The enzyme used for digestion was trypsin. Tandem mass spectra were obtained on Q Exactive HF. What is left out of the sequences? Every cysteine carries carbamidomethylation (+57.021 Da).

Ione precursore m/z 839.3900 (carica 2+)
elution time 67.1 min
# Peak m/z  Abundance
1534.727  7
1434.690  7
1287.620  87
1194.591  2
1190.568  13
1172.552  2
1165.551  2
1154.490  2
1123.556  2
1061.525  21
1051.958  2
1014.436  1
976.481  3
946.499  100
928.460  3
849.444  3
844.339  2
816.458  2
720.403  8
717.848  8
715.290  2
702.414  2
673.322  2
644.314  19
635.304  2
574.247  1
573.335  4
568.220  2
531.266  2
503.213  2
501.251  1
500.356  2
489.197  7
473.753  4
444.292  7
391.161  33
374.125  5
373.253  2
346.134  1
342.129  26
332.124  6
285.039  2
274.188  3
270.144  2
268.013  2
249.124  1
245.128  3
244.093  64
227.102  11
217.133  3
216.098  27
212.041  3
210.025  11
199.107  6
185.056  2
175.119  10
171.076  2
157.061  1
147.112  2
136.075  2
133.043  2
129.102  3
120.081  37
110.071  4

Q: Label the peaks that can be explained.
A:
mz,ion
946.499,y8
1287.620,y11
244.093,b2
120.081,immonium F
391.161,b3
216.098,a2
342.129,PED internal
1061.525,y9
644.314,y11++
1190.568,y10
227.102,PE internal
175.119,y1
720.403,y6
717.848,y12++
489.197,FPED internal
1434.690,y12
444.292,y4
199.107,PE-CO internal
473.753,y8++
573.335,y5
245.128,FP internal
274.188,y2
849.444,y7
217.133,FP-CO internal
635.304,y11-H2O++
673.322,PEFEAV internal
1172.552,y10-H2O
568.220,PEDPE internal
373.253,y3
531.266,y9++
715.290,PEDPEF internal
503.213,EFPE internal
574.247,PEFEA internal

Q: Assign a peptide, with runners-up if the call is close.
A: {"NEFPEDPEFEAVVR": "secure, 99%"}

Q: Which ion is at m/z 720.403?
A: The ion y6 accounts for m/z 720.403: the last 6 residues (FEAVVR), charge 1+.